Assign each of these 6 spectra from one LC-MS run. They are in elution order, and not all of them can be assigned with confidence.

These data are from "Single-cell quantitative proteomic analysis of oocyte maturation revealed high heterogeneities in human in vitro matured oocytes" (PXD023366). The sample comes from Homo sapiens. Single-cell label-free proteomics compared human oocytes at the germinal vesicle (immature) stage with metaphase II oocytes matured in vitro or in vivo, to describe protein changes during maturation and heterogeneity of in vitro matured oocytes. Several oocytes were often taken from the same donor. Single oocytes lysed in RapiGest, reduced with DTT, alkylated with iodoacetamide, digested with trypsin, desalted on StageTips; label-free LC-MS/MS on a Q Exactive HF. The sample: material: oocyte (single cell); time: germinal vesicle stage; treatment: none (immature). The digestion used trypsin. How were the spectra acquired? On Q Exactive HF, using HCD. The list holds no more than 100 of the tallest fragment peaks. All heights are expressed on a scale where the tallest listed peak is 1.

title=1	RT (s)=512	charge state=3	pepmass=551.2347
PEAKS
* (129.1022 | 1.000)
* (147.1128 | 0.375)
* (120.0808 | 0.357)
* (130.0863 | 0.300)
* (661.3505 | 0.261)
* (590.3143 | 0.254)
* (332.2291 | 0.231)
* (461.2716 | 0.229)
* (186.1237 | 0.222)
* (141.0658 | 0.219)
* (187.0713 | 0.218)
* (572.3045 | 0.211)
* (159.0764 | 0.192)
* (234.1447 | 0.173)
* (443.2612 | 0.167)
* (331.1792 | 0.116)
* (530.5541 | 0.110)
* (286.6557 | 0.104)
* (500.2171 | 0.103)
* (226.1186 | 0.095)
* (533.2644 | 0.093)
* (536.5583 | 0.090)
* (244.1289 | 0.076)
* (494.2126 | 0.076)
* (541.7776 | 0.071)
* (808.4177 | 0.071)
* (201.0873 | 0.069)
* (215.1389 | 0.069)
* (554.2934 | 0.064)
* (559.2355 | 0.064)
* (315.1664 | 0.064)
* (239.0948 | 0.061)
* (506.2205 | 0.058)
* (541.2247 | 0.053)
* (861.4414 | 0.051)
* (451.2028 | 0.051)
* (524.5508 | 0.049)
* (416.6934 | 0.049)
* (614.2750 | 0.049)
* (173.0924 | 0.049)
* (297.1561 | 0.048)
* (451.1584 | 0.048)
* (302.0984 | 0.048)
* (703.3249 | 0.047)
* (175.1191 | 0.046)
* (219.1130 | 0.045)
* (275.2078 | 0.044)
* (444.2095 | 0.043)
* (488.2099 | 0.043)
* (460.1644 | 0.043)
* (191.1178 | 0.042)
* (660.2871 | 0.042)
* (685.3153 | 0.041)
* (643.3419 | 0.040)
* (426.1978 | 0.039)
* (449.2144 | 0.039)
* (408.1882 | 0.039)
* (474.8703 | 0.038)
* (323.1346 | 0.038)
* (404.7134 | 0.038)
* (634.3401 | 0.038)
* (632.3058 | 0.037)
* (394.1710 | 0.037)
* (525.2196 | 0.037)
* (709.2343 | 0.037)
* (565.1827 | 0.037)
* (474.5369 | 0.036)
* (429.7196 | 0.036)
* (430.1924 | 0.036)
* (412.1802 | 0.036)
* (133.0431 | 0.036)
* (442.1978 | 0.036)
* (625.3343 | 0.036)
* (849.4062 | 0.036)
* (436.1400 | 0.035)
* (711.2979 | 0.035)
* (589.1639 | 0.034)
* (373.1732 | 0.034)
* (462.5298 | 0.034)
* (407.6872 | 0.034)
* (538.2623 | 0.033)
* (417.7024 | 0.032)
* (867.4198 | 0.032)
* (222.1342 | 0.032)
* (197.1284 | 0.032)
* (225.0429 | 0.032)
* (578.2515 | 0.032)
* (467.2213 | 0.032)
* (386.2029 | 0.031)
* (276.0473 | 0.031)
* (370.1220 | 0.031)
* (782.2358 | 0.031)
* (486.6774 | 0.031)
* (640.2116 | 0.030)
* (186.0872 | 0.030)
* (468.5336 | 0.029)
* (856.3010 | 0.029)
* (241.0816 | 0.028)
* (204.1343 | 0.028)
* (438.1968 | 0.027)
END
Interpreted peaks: 147.1128 (y1 +K); 275.2078 (y2 +K); 332.2291 (y3 +G); 461.2716 (y4 +E); 614.2750 (y5 +E[Cation:Al]); 685.3153 (y6 +A); 416.6934 (y7++ +F); 187.0713 (b2 +AD); 302.0984 (b3 +D); 430.1924 (b4 +K); 559.2355 (b5 +E); 660.2871 (b6 +T); 129.1022 (y1-H2O); 130.0863 (y1-NH3); 443.2612 (y4-H2O); 222.1342 (y4-H2O++); 407.6872 (y7-H2O++); 412.1802 (b4-H2O); 541.2247 (b5-H2O); 159.0764 (a2); 297.1561 (EGK-H2O internal); 315.1664 (EGK internal); 373.1732 (DKE internal); 120.0808 (immonium F); 133.0431 (immonium C(cam))
Likeliest peptide: ADDKETC[Carbamidomethyl]FAEEGKK, carrying an aluminium ion in place of three protons (+23.958 Da) at an undetermined site, probability 90%
Protein match: Albumin (ALB, P02768); Position in protein: 585-598

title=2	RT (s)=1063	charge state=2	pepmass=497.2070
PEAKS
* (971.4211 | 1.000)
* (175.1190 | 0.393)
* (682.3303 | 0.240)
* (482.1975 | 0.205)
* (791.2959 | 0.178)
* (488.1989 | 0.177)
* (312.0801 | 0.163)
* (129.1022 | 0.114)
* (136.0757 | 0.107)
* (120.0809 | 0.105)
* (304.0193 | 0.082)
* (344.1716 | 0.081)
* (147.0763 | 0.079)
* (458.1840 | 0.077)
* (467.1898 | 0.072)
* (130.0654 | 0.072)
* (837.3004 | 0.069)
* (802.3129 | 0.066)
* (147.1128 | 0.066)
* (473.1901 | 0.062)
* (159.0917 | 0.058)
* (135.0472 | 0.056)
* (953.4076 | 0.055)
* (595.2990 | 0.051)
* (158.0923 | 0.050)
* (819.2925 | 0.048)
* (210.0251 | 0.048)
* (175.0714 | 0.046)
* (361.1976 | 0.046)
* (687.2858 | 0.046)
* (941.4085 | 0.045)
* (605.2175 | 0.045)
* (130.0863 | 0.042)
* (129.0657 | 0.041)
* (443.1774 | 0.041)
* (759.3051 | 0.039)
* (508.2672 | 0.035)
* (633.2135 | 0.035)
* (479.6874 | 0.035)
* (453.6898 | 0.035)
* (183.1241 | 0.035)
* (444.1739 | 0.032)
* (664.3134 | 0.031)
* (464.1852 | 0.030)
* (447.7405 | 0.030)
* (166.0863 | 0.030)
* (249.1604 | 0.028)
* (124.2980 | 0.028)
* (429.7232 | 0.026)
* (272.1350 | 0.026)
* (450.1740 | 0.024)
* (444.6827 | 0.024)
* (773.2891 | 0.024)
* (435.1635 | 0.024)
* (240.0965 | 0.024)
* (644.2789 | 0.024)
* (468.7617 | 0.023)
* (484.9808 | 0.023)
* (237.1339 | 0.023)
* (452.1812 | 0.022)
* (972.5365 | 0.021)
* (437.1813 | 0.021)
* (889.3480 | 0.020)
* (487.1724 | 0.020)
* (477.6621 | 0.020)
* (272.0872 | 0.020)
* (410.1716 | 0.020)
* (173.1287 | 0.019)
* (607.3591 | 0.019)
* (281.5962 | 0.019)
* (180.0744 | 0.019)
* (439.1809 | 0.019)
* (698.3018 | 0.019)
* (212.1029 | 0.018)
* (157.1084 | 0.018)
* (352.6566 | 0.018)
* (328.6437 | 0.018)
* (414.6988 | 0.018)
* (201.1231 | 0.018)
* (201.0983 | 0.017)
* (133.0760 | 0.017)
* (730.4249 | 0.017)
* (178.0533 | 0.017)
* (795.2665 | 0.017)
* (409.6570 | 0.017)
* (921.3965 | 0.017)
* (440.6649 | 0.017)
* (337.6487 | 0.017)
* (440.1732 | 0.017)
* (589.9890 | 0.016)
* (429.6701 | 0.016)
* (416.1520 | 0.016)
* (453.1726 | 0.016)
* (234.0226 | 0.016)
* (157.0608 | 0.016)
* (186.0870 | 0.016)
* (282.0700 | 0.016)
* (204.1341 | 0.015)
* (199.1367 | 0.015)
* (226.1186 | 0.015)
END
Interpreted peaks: 175.1190 (y1 +R); 361.1976 (y2 +W); 508.2672 (y3 +F); 595.2990 (y4 +S); 682.3303 (y5 +S); 410.1716 (y6++ +D[Cation:Na]); 453.6898 (y7++ +S); 175.0714 (b2 +SS); 312.0801 (b3 +D[Cation:Na]); 633.2135 (b6 +SSF); 819.2925 (b7 +W); 157.1084 (y1-H2O); 158.0923 (y1-NH3); 344.1716 (y2-NH3); 802.3129 (y6-NH3); 889.3480 (y7-NH3); 444.6827 (y7-H2O++); 157.0608 (b2-H2O); 147.0763 (a2); 605.2175 (a6); 791.2959 (a7); 488.1989 (precursor-H2O++); 120.0809 (immonium F); 159.0917 (immonium W)
Likeliest peptide: SSDSSFWR and a sodium ion in place of a proton (+21.982 Da), position not fixed by the fragments, probability 90%
Protein match: T-cell leukemia/lymphoma protein 1A (TCL1A, P56279); Position in protein: 86-93

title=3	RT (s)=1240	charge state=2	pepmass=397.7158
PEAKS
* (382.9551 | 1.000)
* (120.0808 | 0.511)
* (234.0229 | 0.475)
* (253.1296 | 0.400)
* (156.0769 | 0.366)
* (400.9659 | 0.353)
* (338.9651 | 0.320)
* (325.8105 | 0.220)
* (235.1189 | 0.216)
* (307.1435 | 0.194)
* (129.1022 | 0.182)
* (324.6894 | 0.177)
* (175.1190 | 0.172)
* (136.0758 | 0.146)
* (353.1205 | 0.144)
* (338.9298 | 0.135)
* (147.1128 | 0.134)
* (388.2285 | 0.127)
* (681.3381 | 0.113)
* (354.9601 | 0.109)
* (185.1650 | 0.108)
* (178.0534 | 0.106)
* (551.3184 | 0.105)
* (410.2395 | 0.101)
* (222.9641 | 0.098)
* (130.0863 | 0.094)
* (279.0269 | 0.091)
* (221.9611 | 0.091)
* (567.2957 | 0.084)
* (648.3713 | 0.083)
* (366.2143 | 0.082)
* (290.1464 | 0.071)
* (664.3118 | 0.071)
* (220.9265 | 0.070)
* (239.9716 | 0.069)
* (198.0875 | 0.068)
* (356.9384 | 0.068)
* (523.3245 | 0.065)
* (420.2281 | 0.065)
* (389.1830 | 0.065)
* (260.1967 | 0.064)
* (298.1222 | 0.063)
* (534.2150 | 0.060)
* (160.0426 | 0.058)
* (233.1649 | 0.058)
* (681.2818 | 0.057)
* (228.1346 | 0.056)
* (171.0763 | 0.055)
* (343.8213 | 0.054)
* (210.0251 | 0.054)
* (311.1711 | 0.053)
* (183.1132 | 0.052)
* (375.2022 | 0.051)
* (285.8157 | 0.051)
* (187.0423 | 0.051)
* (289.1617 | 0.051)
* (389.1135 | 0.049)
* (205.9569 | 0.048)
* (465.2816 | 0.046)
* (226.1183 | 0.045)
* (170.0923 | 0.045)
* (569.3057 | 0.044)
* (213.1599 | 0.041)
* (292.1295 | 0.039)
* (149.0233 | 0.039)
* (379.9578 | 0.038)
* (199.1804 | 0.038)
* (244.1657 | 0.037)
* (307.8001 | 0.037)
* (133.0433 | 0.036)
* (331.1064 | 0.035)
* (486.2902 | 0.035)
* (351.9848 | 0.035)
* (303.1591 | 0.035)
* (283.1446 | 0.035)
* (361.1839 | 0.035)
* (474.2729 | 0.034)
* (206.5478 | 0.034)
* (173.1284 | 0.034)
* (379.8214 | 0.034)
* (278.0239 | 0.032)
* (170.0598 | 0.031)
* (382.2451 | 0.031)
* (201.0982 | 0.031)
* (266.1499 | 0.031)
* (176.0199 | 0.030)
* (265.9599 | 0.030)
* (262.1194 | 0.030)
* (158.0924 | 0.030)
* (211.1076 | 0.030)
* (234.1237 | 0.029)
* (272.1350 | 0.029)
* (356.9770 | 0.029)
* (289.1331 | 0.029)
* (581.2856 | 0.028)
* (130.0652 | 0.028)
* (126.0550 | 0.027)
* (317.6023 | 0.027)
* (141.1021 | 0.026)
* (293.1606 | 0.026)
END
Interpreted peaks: no ion series assigned
Likeliest peptide: no reliable match

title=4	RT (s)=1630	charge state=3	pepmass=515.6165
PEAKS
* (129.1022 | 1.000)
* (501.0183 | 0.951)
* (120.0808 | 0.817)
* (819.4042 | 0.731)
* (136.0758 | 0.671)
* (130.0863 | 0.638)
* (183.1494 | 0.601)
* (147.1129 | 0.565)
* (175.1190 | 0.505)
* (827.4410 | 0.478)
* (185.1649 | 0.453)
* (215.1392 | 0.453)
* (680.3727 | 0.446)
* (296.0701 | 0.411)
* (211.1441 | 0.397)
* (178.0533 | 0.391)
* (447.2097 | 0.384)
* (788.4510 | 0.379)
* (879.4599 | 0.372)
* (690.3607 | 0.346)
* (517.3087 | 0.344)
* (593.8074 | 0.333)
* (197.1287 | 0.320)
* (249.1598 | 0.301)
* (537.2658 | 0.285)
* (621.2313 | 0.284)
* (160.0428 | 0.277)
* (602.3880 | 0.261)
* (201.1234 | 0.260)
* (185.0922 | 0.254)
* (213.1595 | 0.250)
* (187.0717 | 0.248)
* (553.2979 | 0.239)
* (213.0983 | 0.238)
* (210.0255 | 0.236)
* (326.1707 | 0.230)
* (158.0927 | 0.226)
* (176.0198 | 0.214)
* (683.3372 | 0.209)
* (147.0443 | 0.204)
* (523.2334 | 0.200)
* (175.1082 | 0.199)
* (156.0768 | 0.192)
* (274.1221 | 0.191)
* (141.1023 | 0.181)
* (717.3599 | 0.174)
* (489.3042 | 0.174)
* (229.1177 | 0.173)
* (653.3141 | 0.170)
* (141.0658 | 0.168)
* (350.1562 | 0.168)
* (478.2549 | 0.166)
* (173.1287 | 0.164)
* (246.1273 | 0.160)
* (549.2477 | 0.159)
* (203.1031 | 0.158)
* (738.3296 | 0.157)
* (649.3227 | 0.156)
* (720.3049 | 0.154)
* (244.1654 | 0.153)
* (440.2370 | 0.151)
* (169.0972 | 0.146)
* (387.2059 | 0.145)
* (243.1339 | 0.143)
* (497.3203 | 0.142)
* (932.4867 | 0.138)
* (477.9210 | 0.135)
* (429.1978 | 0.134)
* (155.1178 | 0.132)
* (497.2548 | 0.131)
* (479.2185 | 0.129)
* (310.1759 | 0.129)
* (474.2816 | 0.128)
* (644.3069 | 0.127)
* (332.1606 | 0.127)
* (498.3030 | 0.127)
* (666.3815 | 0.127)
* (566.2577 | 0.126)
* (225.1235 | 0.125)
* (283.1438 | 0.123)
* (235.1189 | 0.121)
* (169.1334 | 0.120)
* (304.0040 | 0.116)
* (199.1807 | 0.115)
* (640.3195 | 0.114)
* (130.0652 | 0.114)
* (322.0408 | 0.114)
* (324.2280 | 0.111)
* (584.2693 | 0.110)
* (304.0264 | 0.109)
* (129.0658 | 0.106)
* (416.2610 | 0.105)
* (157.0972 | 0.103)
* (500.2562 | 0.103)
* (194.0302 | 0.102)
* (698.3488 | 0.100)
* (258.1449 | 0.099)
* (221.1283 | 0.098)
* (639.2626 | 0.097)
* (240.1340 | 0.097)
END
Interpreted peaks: 156.0768 (y1 +H); 213.0983 (y2 +G); 350.1562 (y3 +H); 447.2097 (y4 +P); 584.2693 (y5 +H); 683.3372 (y6 +V); 879.4599 (y8 +PV); 440.2370 (y8++); 497.2548 (y9++ +N); 477.9210 (y13+++); 211.1441 (b2 +LP); 324.2280 (b3 +L); 666.3815 (b6 +DIN); 429.1978 (y4-H2O); 183.1494 (a2); 478.2549 (y13+++ isotope)
Likeliest peptide: LPLDINPVVHPHGH, probability 90%
Precursor error: +1.1 ppm; Explained intensity: 15%; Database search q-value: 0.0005; Protein match: Tubulin--tyrosine ligase-like protein 12 (TTLL12, Q14166); Position in protein: 290-303

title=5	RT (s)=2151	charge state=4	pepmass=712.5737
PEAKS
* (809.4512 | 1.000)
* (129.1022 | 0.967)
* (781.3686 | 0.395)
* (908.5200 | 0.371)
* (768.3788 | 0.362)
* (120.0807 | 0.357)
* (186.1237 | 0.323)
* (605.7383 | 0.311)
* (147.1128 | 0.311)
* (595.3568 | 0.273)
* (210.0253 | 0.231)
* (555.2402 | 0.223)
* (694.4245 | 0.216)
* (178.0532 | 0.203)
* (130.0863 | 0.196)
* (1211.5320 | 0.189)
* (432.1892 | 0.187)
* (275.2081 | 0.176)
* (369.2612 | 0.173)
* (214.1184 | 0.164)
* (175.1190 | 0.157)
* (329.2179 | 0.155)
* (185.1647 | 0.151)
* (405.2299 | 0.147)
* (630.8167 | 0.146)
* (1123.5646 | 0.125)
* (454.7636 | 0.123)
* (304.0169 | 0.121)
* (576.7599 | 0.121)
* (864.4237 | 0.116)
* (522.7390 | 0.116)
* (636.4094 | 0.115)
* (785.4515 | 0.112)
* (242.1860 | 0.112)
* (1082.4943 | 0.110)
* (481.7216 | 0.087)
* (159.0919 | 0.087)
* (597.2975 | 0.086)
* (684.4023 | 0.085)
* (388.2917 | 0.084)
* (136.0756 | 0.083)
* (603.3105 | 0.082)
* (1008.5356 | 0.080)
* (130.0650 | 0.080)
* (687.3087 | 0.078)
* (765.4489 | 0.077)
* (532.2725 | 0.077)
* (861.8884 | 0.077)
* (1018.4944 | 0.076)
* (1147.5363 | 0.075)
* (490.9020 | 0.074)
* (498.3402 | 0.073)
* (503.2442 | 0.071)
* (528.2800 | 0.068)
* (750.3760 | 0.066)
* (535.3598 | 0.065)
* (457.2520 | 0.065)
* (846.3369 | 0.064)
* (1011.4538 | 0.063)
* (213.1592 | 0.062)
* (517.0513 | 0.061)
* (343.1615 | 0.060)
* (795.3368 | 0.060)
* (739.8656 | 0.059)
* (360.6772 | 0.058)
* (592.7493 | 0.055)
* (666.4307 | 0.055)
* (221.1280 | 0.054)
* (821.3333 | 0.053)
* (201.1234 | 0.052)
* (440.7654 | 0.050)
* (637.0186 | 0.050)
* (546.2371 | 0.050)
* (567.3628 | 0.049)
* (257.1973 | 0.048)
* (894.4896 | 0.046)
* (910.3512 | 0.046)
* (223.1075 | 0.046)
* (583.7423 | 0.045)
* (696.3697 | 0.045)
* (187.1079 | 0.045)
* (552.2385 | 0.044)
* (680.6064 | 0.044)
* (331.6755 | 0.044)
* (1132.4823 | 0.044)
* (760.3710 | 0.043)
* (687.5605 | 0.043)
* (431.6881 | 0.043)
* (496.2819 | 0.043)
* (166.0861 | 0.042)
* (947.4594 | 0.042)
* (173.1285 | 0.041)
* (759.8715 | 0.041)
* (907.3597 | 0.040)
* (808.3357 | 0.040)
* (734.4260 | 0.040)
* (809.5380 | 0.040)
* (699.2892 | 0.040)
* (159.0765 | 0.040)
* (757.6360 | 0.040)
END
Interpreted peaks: no ion series assigned
Likeliest peptide: no reliable match

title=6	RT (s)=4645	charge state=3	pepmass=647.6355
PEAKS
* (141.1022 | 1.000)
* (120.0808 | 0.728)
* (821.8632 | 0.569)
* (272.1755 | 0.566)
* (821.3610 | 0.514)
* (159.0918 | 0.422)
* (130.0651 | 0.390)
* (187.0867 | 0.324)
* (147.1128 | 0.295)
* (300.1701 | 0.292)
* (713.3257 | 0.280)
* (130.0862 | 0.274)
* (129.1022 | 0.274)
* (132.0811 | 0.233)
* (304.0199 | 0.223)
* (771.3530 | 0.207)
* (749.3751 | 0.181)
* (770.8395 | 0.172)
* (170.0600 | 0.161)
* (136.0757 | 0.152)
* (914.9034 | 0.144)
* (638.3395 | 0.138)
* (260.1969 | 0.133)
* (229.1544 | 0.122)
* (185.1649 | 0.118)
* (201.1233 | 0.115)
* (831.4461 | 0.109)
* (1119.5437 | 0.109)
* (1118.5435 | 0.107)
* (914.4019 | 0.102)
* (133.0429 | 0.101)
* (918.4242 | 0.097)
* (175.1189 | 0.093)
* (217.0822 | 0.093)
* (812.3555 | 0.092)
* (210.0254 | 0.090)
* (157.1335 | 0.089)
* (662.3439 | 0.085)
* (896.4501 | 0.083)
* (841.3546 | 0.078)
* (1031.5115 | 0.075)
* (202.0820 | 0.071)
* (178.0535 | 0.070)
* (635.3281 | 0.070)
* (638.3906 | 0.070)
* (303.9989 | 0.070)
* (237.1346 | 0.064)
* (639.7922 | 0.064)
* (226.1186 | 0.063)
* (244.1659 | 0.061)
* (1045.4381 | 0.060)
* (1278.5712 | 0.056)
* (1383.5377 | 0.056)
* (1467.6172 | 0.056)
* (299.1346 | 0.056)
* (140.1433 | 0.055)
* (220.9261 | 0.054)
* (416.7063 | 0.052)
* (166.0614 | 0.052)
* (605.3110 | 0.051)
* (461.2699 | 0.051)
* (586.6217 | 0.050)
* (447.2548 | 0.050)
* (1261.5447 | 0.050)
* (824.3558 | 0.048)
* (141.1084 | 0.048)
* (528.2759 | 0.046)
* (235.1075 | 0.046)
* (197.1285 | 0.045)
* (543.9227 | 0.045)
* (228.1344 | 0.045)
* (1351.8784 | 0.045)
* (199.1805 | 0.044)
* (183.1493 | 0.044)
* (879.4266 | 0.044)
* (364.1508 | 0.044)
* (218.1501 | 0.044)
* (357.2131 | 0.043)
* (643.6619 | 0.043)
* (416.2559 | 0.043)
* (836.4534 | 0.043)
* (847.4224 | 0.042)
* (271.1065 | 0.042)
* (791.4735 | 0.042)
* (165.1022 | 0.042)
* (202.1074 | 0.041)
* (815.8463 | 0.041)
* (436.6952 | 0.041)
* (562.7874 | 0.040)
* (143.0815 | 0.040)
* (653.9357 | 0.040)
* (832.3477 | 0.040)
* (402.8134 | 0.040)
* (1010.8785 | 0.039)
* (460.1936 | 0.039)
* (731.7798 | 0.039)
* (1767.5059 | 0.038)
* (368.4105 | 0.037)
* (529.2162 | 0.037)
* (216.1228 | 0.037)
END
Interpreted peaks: no ion series assigned
Likeliest peptide: unidentified